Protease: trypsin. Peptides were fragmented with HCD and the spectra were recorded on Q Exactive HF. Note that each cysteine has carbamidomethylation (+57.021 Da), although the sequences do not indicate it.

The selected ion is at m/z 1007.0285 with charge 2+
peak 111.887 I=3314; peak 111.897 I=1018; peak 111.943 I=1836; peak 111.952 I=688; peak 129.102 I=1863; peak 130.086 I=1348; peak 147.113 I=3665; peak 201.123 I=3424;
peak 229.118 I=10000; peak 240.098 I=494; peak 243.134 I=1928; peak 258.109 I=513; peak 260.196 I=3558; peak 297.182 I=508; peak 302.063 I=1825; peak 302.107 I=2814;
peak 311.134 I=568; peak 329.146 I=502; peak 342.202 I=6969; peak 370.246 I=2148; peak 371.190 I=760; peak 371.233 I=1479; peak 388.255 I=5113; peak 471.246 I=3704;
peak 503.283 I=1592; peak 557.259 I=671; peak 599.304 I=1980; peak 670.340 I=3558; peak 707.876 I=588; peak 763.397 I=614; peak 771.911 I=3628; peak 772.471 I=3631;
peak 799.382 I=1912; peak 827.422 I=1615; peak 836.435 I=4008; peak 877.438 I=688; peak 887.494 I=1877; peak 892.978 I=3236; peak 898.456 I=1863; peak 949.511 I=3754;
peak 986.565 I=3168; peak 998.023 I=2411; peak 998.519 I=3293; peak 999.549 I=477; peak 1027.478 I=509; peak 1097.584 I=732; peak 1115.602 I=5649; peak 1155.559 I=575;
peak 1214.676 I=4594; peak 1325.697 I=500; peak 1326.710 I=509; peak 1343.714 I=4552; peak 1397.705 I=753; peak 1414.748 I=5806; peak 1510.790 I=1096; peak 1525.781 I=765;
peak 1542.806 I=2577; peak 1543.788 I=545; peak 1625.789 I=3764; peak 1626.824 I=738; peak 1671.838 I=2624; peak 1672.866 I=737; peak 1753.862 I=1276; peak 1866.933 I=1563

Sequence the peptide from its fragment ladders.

The precursor has m/z 1007.0285 and charge 2+, which gives a neutral mass of 2012.042 Da.

y series, C-terminal end first, starting from the mass of water plus a proton (19.018):
y1 147.113: +128.095 = K
y2 260.196: +113.083 = L/I
y3 388.255: +128.059 = Q
y4 503.283: +115.028 = D
y6 772.471: +269.188 = a gap that could be L/I + R
y7 887.494: +115.023 = D
y8 986.565: +99.071 = V
y9 1115.602: +129.037 = E
y10 1214.676: +99.074 = V
y11 1343.714: +129.038 = E
y12 1414.748: +71.034 = A
y13 1542.806: +128.058 = Q
y14 1671.838: +129.032 = E
Delta (MH+ - last y): 341.21 = a gap (residues unknown)

From a start of one proton (1.007), the b ions read from the N-terminal end:
b2 229.118: +228.111 = a gap that could be D + L/I, or E + V, or M + P
b3 342.202: +113.084 = L/I
b4 471.246: +129.044 = E
b5 599.304: +128.058 = Q
b6 670.340: +71.036 = A
b7 799.382: +129.042 = E
b8 898.456: +99.074 = V
b 1397.705: +499.249 = a gap (residues unknown)
b 1510.790: +113.085 = L/I
b 1753.862: +243.072 = a gap that could be D + Q, or E + N
b 1866.933: +113.071 = L/I
From the last b ion to the whole peptide (MH+, less water): 128.11 = K

Joining the ladders at b 1397.705 and y 772.471: 156.12 = R

Sequence with mass gaps: [gap 228.111]LEQAEVEVDRLDQLK. I and L are not distinguished.

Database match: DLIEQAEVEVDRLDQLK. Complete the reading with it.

228.111 Da is DL, whose residues add up to 228.111.
Whole peptide: calculated 2012.043 Da, measured 2012.042.

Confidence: very high
Peak assignments:
147.113: y1
260.196: y2
388.255: y3
503.283: y4
772.471: y6
887.494: y7
986.565: y8
1115.602: y9
1214.676: y10
1343.714: y11
1414.748: y12
707.876: y12²⁺
1542.806: y13
771.911: y13²⁺
1671.838: y14
836.435: y14²⁺
892.978: y15²⁺
949.511: y16²⁺
229.118: b2
342.202: b3
471.246: b4
599.304: b5
670.340: b6
799.382: b7
898.456: b8
1027.478: b9
1397.705: b12
1510.790: b13
1625.789: b14
1753.862: b15
877.438: b15²⁺
1866.933: b16
129.102: y1-H2O
130.086: y1-NH3
370.246: y3-H2O
371.233: y3-NH3
1097.584: y9-H2O
1325.697: y11-H2O
1326.710: y11-NH3
1525.781: y13-NH3
763.397: y13-NH3²⁺
827.422: y14-H2O²⁺
201.123: a2
998.023: p-H2O²⁺
998.519: p-NH3²⁺
240.098: int(EQ-H2O)
243.134: int(IE)
258.109: int(EQ)
311.134: int(EQA-H2O)
329.146: int(EQA)
371.190: int(IEQ)